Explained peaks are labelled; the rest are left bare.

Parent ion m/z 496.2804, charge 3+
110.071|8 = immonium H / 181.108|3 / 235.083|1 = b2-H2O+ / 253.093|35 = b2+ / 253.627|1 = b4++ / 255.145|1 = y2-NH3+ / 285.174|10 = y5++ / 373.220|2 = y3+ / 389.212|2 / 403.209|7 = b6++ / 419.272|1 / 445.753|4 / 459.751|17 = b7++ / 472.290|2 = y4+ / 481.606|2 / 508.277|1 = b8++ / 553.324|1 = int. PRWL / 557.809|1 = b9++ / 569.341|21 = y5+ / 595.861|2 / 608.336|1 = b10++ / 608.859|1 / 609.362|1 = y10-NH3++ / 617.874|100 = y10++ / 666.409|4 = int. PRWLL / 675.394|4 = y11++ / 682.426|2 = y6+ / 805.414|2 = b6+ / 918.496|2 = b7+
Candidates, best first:
1. HDPRWLLPVTPR [99%]
Modifications: none; Monoisotopic mass: 1485.8205 Da; Precursor error: -0.7 ppm; Matched intensity: 94%; Backbone bonds with an ion: 8 of 11; Residues the ladder does not order: P3-R4, W5-L6, P11-R12

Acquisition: Experimental condition: run type: standard. Fragmented by HCD. Source: synthetic peptides.